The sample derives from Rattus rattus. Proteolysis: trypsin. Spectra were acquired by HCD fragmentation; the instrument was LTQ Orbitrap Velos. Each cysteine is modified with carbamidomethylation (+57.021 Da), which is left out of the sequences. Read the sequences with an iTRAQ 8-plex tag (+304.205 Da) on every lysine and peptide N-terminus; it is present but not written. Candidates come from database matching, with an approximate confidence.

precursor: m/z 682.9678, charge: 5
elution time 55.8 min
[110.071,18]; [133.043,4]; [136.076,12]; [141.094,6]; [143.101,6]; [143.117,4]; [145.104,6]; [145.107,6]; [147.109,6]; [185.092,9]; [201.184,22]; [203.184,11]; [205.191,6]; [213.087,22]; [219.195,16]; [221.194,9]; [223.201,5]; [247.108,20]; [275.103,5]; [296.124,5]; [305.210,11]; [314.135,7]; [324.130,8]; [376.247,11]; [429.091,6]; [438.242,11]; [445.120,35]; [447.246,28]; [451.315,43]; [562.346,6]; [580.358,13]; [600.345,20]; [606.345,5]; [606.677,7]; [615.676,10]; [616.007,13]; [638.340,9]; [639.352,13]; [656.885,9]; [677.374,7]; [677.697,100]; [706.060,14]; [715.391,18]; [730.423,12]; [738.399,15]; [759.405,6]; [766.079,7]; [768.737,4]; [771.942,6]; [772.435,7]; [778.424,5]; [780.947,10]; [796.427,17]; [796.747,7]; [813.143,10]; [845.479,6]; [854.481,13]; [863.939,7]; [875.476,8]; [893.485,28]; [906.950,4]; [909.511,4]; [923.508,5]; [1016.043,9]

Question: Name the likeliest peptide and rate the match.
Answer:
#1 AFDEKLFTFHADICTLPDTEK 0.99

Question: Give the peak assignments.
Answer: 451.32 is y1, 580.36 is y2, 796.43 is y4, 893.49 is y5, 447.25 is y5^2+, 376.25 is b1, 638.34 is b3, 600.35 is b5^2+, 656.89 is b6^2+, 730.42 is b7^2+, 780.95 is b8^2+, 854.48 is b9^2+, 615.68 is b10^3+, 639.35 is b11^3+, 1016.04 is b12^2+, 677.70 is b12^3+, 715.39 is b13^3+, 768.74 is b14^3+, 562.35 is y2-H2O, 778.42 is y4-H2O, 875.48 is y5-H2O, 438.24 is y5-H2O^2+, 771.94 is b8-H2O^2+, 772.44 is b8-NH3^2+, 845.48 is b9-H2O^2+, 185.09 is PD-CO internal, 213.09 is PD internal, 296.12 is PDT-H2O internal, 314.14 is PDT internal, 324.13 is HAD internal, 677.37 is DEK internal, 110.07 is Imm-H, 133.04 is Imm-C(cam), 305.21 is cleaved tag, 616.01 is b10^3+ isotope

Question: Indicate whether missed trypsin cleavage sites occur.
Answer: 1 altogether: after K5.